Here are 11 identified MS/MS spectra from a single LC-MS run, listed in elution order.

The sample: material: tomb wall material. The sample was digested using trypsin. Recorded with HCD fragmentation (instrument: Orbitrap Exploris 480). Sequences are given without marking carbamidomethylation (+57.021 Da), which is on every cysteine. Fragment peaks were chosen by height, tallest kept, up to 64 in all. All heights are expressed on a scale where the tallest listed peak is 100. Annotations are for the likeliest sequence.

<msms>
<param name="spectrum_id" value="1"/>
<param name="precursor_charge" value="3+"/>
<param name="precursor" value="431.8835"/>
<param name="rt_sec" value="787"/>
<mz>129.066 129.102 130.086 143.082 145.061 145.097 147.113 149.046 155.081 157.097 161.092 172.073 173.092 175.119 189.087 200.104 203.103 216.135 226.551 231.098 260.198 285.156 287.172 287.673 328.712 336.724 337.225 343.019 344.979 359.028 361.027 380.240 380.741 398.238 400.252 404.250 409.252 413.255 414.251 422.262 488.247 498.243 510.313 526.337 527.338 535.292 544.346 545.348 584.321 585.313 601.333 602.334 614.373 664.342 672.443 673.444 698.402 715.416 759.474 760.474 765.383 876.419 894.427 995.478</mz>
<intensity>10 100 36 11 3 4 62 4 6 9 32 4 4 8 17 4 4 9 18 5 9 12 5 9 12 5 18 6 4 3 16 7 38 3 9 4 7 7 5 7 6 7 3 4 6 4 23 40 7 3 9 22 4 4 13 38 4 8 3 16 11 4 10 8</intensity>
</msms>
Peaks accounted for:
m/z 129.102: a2
m/z 130.086: y1-NH3
m/z 147.113: y1
m/z 157.097: b2
m/z 200.104: int GAA
m/z 404.250: y3
m/z 498.243: y8²⁺
m/z 535.292: y4
m/z 664.342: y5
m/z 765.383: y6
m/z 876.419: y7-H2O
m/z 894.427: y7
m/z 995.478: y8
Suggested sequence: VGAATETEMKEK, near certain
Theoretical neutral mass: 1292.6282 Da | Share of listed intensity explained: 33% | Neutral mass: 1292.629 Da | Stretches of unproven order: V1-G2, K10-E11

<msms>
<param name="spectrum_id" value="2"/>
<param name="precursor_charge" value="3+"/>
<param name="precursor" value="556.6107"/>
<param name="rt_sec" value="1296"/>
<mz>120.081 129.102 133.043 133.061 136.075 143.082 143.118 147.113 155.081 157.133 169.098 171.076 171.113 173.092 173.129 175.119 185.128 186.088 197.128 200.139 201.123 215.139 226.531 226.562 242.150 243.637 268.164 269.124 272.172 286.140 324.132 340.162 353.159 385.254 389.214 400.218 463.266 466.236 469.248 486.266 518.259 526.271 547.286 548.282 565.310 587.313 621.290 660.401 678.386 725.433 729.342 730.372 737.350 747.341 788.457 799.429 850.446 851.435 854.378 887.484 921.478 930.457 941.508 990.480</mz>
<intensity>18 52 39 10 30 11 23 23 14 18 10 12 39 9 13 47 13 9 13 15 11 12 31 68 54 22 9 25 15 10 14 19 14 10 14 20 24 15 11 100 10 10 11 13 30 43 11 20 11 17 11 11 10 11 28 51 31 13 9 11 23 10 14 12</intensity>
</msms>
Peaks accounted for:
m/z 129.102: y1-H2O
m/z 133.043: imm C(cam)
m/z 147.113: y1
m/z 197.128: b2-H2O
m/z 200.139: y2-H2O
m/z 201.123: y2-NH3
m/z 215.139: b2
m/z 243.637: y5²⁺
m/z 269.124: int PGN
m/z 286.140: int LGD
m/z 340.162: int PGNA
m/z 353.159: int TNH
m/z 389.214: y4
m/z 466.236: b4
m/z 486.266: y5
m/z 548.282: b5-NH3
m/z 565.310: b5
m/z 587.313: y6
m/z 678.386: b6
m/z 729.342: y7-H2O
m/z 747.341: y7
m/z 850.446: b8
m/z 921.478: b9
Suggested sequence: ITNHVLGDACTPGNAK, near certain
Theoretical neutral mass: 1666.8097 Da | Share of listed intensity explained: 42% | Neutral mass: 1666.810 Da | Stretches of unproven order: I1-T2, N3-H4, G7-D8, G13-A15

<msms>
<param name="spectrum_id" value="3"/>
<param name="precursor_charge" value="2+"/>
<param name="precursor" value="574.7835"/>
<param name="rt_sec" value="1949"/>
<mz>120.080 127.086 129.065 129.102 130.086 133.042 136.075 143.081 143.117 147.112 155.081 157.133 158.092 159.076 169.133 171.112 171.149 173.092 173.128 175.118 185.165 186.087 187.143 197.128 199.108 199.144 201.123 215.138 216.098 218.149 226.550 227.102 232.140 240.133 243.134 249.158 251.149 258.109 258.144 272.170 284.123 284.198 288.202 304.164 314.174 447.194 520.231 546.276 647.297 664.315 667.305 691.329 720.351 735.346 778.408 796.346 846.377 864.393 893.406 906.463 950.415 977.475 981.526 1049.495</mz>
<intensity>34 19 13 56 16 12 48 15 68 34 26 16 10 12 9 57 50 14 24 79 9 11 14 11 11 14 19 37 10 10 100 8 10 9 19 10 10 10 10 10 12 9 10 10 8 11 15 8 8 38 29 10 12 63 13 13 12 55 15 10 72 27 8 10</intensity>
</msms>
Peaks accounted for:
m/z 120.080: imm F
m/z 158.092: y1-NH3
m/z 171.149: a2
m/z 175.118: y1
m/z 199.144: b2
m/z 284.123: int GPE
m/z 304.164: y2
m/z 520.231: y4
m/z 667.305: y5
m/z 796.346: y6
m/z 893.406: y7
m/z 950.415: y8
m/z 1049.495: y9
Suggested sequence: VVGPEFSEER, near certain
Theoretical neutral mass: 1147.5510 Da | Share of listed intensity explained: 25% | Neutral mass: 1147.552 Da | Stretches of unproven order: S7-E8

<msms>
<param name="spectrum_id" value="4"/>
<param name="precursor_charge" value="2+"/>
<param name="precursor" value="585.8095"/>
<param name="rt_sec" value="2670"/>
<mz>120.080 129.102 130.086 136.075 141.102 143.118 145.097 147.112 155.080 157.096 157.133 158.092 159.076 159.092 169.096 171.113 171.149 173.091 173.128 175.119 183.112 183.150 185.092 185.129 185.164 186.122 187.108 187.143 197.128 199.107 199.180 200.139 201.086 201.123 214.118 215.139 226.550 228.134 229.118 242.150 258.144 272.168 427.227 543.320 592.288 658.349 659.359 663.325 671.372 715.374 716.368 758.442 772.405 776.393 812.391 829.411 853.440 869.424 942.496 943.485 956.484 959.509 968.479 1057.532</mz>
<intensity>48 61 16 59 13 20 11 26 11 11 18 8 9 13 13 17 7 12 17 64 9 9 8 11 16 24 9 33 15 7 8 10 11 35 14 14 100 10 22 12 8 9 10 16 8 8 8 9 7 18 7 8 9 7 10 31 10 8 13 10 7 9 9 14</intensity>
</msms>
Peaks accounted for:
m/z 158.092: y1-NH3
m/z 175.119: y1
m/z 201.123: a2
m/z 229.118: b2
m/z 272.168: y5²⁺
m/z 543.320: y5
m/z 658.349: y6
m/z 715.374: y7
m/z 812.391: y8-NH3
m/z 829.411: y8
m/z 942.496: y9
m/z 1057.532: y10
Suggested sequence: IDINGDGTPLR, near certain
Theoretical neutral mass: 1169.6041 Da | Share of listed intensity explained: 23% | Neutral mass: 1169.604 Da | Stretches of unproven order: G7-L10

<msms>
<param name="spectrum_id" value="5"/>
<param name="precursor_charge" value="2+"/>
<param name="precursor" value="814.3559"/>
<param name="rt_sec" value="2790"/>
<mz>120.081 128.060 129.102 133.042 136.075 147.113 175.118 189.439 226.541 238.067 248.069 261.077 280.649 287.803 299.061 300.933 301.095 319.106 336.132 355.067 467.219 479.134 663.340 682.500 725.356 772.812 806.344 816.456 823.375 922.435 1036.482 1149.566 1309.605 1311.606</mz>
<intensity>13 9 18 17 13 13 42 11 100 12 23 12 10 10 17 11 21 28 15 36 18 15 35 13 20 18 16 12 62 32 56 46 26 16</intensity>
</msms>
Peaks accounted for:
m/z 133.042: a1
m/z 136.075: imm Y
m/z 175.118: y1
m/z 248.069: b2
m/z 301.095: b3-H2O
m/z 319.106: b3
m/z 467.219: y3
m/z 479.134: b4
m/z 663.340: y5
m/z 806.344: y6-NH3
m/z 823.375: y6
m/z 922.435: y7
m/z 1036.482: y8
m/z 1149.566: y9
m/z 1309.605: y10
Suggested sequence: CSACLNVCPVYER, near certain
Theoretical neutral mass: 1626.6953 Da | Share of listed intensity explained: 55% | Neutral mass: 1626.697 Da | Stretches of unproven order: C1-S2, P9-V10, Y11-E12

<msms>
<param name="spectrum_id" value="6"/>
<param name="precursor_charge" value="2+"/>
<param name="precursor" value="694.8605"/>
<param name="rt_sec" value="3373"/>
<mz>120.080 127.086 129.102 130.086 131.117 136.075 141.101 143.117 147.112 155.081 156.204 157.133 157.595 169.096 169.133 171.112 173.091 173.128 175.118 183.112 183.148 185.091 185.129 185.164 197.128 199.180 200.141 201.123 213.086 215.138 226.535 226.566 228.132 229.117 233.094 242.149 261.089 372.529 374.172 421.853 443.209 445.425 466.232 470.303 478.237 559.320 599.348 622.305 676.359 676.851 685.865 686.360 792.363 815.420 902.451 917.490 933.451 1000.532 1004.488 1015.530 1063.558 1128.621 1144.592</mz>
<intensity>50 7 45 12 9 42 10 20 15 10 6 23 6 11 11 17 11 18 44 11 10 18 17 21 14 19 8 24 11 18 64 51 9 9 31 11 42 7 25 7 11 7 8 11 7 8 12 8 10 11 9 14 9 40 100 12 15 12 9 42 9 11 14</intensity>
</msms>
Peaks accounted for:
m/z 175.118: y1
m/z 233.094: a2
m/z 261.089: b2
m/z 374.172: b3
m/z 470.303: y4
m/z 599.348: y5
m/z 815.420: y7
m/z 902.451: y8
m/z 1015.530: y9
m/z 1128.621: y10
Suggested sequence: EMLLSSEEPVVR, near certain
Theoretical neutral mass: 1387.7017 Da | Share of listed intensity explained: 30% | Neutral mass: 1387.706 Da | Stretches of unproven order: E1-M2, S6-E7, P9-V11

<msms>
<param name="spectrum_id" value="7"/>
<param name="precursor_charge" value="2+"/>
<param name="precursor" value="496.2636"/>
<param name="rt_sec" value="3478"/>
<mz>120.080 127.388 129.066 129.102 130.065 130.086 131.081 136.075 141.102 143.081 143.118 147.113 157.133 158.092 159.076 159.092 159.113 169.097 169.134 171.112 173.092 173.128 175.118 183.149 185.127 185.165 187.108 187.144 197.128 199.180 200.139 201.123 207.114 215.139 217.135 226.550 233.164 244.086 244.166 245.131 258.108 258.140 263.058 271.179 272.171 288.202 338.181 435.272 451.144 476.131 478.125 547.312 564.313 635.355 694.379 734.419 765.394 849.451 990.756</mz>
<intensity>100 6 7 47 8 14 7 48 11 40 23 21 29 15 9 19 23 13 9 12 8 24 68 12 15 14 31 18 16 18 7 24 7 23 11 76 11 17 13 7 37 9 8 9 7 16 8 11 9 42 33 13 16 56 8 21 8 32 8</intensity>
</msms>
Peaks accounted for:
m/z 120.080: imm F
m/z 143.081: b2
m/z 158.092: y1-NH3
m/z 175.118: y1
m/z 258.108: b3
m/z 271.179: y2-NH3
m/z 288.202: y2
m/z 435.272: y3
m/z 564.313: y4
m/z 635.355: y5
m/z 734.419: y6
m/z 849.451: y7
Suggested sequence: AADVAEFLR, near certain
Theoretical neutral mass: 990.5134 Da | Share of listed intensity explained: 34% | Neutral mass: 990.513 Da | Stretches of unproven order: none

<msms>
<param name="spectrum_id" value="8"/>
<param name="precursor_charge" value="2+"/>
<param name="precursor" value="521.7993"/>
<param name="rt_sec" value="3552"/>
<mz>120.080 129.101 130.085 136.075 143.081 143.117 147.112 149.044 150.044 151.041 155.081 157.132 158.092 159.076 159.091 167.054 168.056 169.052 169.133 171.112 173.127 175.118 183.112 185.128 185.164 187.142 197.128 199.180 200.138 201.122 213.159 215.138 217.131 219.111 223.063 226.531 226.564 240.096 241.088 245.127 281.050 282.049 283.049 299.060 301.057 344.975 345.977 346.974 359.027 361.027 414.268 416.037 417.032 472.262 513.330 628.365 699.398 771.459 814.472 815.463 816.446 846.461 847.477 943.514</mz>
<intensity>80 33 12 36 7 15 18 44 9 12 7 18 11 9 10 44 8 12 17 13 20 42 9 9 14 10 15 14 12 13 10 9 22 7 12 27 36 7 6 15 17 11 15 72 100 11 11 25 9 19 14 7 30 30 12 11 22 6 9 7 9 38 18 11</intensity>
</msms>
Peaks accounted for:
m/z 120.080: imm F
m/z 129.101: y1-H2O
m/z 130.085: y1-NH3
m/z 147.112: y1
m/z 169.133: a2
m/z 197.128: b2
m/z 414.268: y4
m/z 472.262: y9²⁺
m/z 513.330: y5
m/z 628.365: y6
m/z 699.398: y7
m/z 846.461: y8
m/z 943.514: y9
Suggested sequence: VPFADVGPLK, near certain
Theoretical neutral mass: 1041.5859 Da | Share of listed intensity explained: 25% | Neutral mass: 1041.584 Da | Stretches of unproven order: G7-L9

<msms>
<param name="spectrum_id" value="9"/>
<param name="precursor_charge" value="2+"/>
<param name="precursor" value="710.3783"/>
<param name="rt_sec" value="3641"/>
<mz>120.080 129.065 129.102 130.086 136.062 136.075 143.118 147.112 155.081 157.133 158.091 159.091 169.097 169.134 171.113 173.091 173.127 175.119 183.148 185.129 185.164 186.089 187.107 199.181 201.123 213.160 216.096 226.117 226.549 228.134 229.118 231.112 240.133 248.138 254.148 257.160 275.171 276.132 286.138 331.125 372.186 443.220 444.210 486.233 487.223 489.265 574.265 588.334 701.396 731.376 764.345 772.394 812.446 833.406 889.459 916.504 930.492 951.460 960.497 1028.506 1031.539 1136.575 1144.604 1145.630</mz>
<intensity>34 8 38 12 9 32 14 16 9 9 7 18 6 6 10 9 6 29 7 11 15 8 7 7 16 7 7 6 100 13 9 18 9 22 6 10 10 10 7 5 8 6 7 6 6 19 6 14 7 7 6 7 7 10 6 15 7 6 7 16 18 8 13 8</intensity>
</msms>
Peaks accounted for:
m/z 120.080: imm F
m/z 129.102: y1-H2O
m/z 130.086: y1-NH3
m/z 147.112: y1
m/z 248.138: a2
m/z 257.160: y2-H2O
m/z 275.171: y2
m/z 276.132: b2
m/z 331.125: int DSQ
m/z 372.186: b3-NH3
m/z 444.210: int LDSQ
m/z 486.233: b4-H2O
m/z 487.223: b4-NH3
m/z 489.265: y4
m/z 588.334: y5
m/z 812.446: y7-NH3
m/z 916.504: y8
m/z 1028.506: b9-H2O
m/z 1031.539: y9
m/z 1144.604: y10
Suggested sequence: QFLDSQIVDVQK, near certain
Theoretical neutral mass: 1418.7405 Da | Share of listed intensity explained: 36% | Neutral mass: 1418.742 Da | Stretches of unproven order: Q1-F2, S5-I7, D9-V10

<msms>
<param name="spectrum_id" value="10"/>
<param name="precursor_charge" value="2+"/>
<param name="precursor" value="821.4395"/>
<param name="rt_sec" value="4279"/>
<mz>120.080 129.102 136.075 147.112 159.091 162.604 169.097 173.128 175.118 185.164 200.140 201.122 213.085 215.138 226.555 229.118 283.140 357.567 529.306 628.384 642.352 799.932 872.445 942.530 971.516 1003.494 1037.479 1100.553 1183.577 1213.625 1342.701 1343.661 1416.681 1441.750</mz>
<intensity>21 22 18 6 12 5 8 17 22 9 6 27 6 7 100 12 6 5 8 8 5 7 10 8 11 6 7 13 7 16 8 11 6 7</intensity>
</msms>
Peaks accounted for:
m/z 173.128: a2
m/z 175.118: y1
m/z 201.122: b2
m/z 529.306: y5
m/z 628.384: y6
m/z 872.445: y8
m/z 971.516: y9
m/z 1100.553: y10
m/z 1213.625: y11
m/z 1342.701: y12
m/z 1441.750: y13
Suggested sequence: TVVELEVDEVGPSLR, near certain
Theoretical neutral mass: 1640.8621 Da | Share of listed intensity explained: 33% | Neutral mass: 1640.864 Da | Stretches of unproven order: T1-V2, D8-E9, G11-L14

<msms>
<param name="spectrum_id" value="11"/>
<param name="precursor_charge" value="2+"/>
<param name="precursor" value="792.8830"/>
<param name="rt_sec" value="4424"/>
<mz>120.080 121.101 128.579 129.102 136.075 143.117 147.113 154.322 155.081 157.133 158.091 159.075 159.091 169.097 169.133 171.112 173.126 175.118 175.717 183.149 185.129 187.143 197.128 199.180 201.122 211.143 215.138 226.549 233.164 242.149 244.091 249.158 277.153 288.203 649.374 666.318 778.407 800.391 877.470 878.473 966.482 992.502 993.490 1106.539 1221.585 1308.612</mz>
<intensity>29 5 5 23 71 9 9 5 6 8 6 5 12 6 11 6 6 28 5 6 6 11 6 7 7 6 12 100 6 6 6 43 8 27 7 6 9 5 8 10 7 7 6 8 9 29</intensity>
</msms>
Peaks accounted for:
m/z 120.080: imm F
m/z 136.075: imm Y
m/z 158.091: y1-NH3
m/z 173.126: int IS-CO
m/z 175.118: y1
m/z 201.122: int IS
m/z 249.158: a2
m/z 277.153: b2
m/z 288.203: y2
m/z 649.374: y5
m/z 778.407: y6
m/z 877.470: y7
m/z 992.502: y8
m/z 1106.539: y9
m/z 1221.585: y10
m/z 1308.612: y11
Suggested sequence: YISDNDVEVFDIR, near certain
Theoretical neutral mass: 1583.7468 Da | Share of listed intensity explained: 49% | Neutral mass: 1583.751 Da | Stretches of unproven order: Y1-I2, V9-D11